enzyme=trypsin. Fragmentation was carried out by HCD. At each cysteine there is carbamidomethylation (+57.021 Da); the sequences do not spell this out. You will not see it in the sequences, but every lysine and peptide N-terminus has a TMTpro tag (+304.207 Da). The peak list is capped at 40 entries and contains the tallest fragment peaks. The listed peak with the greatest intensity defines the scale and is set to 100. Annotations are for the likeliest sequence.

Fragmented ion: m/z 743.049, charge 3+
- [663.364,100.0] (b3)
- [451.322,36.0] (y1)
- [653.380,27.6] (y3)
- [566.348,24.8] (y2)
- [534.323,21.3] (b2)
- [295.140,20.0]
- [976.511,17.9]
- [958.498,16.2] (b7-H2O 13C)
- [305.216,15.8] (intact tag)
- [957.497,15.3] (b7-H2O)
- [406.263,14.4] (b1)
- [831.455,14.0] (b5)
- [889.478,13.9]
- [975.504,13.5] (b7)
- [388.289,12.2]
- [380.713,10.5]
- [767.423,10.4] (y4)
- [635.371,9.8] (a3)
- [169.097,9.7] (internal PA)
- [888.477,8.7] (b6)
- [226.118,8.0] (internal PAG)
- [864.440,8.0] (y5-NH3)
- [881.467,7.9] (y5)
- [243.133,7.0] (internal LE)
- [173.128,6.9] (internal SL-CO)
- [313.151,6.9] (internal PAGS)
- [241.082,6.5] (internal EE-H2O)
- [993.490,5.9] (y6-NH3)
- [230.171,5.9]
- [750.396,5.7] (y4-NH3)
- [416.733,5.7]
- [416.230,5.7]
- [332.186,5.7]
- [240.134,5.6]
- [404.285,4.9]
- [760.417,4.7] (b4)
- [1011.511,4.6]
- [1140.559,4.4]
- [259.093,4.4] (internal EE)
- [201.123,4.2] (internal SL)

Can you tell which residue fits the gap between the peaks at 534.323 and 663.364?
The match is glutamate (E): gap 129.041, residue mass 129.043.

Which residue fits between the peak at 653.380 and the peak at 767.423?
The spacing of 114.043 matches asparagine (N), whose residue mass is 114.043.

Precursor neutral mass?
The value is 2226.125 Da, the product of (m/z − 1.00728) and 3.

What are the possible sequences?
TQEPAGSLEENNSDK (confident, 99%)

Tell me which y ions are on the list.
y1, y2, y3, y4 and y5.